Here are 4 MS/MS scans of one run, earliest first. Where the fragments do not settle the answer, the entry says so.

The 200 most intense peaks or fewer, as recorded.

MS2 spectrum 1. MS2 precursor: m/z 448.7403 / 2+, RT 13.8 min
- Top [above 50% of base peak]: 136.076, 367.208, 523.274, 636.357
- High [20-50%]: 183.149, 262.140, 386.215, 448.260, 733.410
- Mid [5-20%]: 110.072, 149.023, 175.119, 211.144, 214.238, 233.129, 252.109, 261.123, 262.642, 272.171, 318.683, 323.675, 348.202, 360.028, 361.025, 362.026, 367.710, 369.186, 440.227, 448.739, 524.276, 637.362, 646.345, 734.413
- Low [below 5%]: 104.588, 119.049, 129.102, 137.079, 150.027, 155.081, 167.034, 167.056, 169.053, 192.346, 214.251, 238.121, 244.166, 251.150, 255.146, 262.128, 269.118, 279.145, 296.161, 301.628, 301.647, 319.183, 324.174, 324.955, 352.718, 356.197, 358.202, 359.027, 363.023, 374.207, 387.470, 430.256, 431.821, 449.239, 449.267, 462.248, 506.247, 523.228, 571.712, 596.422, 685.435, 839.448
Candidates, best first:
1. YPIHNPR (0.95)
Cleavages seen: 6 of 6
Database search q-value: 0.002
Observed mass: 895.466 Da
Order taken from the database: none
Fragment ions:
110.072,immonium H
136.076,immonium Y
137.079,immonium Y iso1
175.119,y1+
183.149,internal PI-CO
211.144,internal PI
233.129,a2+
251.150,internal IH
252.109,internal HN
255.146,y2-NH3+
261.123,b2+
262.128,b2+ iso1
262.140,y4++
262.642,y4++ iso1
272.171,y2+
318.683,y5++
319.183,y5++ iso1
348.202,internal PIH
356.197,b3-H2O+
367.208,y6++
367.710,y6++ iso1
369.186,y3-NH3+
374.207,b3+
386.215,y3+
440.227,precursor-NH3++
448.739,precursor++
449.239,precursor++ iso1
462.248,internal PIHN
506.247,y4-NH3+
523.274,y4+
524.276,y4+ iso1
636.357,y5+
637.362,y5+ iso1
733.410,y6+
734.413,y6+ iso1

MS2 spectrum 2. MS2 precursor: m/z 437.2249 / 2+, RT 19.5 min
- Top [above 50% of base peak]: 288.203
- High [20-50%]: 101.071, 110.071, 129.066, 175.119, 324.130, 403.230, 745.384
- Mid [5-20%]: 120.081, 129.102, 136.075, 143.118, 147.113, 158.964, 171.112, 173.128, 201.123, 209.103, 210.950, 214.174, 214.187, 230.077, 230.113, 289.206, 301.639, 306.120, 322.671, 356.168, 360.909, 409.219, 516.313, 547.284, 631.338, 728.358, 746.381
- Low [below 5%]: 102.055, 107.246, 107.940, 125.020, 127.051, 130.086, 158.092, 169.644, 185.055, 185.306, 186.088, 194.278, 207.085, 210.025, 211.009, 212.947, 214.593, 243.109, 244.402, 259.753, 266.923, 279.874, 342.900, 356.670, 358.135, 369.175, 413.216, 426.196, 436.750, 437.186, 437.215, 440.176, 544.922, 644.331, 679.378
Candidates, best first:
1. GANDLDIR (0.90)
Cleavages seen: 6 of 7
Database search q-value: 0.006
Observed mass: 872.435 Da
Order taken from the database: G1-A2
Fragment ions:
101.071,a2+
129.066,b2+
158.092,y1-NH3+
175.119,y1+
186.088,internal AN
230.077,internal ND
243.109,b3+
288.203,y2+
289.206,y2+ iso1
358.135,b4+
403.230,y3+
516.313,y4+
631.338,y5+
728.358,y6-NH3+
745.384,y6+
746.381,y6+ iso1

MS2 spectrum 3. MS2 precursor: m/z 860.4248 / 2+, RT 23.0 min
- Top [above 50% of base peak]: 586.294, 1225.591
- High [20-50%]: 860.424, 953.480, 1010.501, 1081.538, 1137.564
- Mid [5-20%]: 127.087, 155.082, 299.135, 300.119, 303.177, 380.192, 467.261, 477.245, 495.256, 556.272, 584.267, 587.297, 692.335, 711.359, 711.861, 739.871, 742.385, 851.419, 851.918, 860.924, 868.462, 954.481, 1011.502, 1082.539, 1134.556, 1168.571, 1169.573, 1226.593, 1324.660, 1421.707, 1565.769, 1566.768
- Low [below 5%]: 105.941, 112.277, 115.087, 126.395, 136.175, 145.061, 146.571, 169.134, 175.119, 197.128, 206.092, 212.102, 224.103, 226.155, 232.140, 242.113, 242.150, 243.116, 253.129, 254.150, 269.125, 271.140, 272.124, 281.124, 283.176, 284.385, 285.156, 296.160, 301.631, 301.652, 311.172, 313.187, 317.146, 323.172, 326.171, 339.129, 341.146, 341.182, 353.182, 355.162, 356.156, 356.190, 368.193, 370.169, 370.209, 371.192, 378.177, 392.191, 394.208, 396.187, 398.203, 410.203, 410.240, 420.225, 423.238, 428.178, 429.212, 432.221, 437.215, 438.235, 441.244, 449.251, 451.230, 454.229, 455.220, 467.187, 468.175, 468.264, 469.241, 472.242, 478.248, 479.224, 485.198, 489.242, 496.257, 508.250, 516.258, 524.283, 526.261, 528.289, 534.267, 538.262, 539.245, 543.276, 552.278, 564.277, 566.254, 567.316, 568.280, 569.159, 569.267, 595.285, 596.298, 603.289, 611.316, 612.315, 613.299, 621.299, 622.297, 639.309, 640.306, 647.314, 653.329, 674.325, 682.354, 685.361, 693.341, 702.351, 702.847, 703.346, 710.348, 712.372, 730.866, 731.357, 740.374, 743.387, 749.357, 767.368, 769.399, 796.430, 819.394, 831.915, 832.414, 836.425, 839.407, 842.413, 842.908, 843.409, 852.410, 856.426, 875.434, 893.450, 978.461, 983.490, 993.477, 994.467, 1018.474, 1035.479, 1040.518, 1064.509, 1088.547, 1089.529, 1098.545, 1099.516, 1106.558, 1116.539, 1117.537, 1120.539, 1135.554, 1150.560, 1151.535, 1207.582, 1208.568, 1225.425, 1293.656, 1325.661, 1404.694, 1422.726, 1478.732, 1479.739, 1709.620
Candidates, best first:
1. GPSGPVGSAGPNGVPGEAGR (0.99)
Cleavages seen: 19 of 19
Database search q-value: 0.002
Observed mass: 1718.835 Da
Order taken from the database: none
Fragment ions:
127.087,a2+
145.061,internal SG
155.082,b2+
169.134,internal PV-CO
175.119,y1+
197.128,internal PV
212.102,internal PN
224.103,b3-H2O+
232.140,y2+
242.113,b3+
243.116,b3+ iso1
254.150,internal GPV
269.125,internal GPN
271.140,a4+
281.124,b4-H2O+
299.135,b4+
303.177,y3+
311.172,internal GPVG
341.182,internal SGPV
355.162,internal PGEA
368.193,a5+
378.177,b5-H2O+
396.187,b5+
432.221,y4+
438.235,internal PSGPV
467.261,a6+
468.264,a6+ iso1
469.241,internal PVGSAG
477.245,y10++
489.242,y5+
495.256,b6+
496.257,b6+ iso1
524.283,a7+
534.267,b7-H2O+
552.278,b7+
568.280,y6-H2O+
569.267,y6-NH3+
586.294,y6+
587.297,y6+ iso1
611.316,a8+
613.299,y14++
621.299,b8-H2O+
622.297,b8-H2O+ iso1
639.309,b8+
682.354,a9+
685.361,y7+
692.335,b9-H2O+
693.341,b9-H2O+ iso1
702.351,y16-H2O++
702.847,y16-H2O++ iso1
703.346,y16-H2O++ iso2
710.348,b9+
711.359,y16++
711.861,y16++ iso1
730.866,y17-H2O++
731.357,y17-NH3++
739.871,y17++
740.374,y17++ iso1
742.385,y8+
743.387,y8+ iso1
749.357,b10-H2O+
767.368,b10+
831.915,y19++
832.414,y19++ iso1
839.407,y9-NH3+
851.419,precursor-H2O++
851.918,precursor-H2O++ iso1
856.426,y9+
860.424,precursor++
860.924,precursor++ iso1
953.480,y10+
954.481,y10+ iso1
978.461,b12+
993.477,y11-NH3+
1010.501,y11+
1011.502,y11+ iso1
1035.479,b13+
1064.509,y12-NH3+
1081.538,y12+
1082.539,y12+ iso1
1106.558,a14+
1116.539,b14-H2O+
1117.537,b14-H2O+ iso1
1134.556,b14+
1135.554,b14+ iso1
1150.560,y13-H2O+
1151.535,y13-NH3+
1168.571,y13+
1169.573,y13+ iso1
1207.582,y14-H2O+
1208.568,y14-NH3+
1225.591,y14+
1226.593,y14+ iso1
1324.660,y15+
1325.661,y15+ iso1
1404.694,y16-NH3+
1421.707,y16+
1478.732,y17+
1479.739,y17+ iso1
1565.769,y18+
1566.768,y18+ iso1

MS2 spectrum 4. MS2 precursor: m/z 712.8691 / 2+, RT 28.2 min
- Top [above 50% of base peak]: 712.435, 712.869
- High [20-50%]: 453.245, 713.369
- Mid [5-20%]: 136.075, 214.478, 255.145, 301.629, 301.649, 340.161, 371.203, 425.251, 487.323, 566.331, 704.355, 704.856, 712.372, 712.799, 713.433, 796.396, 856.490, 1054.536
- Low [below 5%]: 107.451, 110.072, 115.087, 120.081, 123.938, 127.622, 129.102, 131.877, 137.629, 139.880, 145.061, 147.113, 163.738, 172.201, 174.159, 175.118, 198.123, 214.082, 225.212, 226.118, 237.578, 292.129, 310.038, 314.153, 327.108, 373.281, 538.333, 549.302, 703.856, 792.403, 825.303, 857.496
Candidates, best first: no reliable match
Observed mass: 1423.724 Da

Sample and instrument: organism=Xenopus laevis. Experimental condition: material: calvaria bone (frontoparietal); time: stage NF60 (metamorphic tadpole). Protein digestion was performed with trypsin. How were the spectra acquired? On Q Exactive HF-X, using HCD.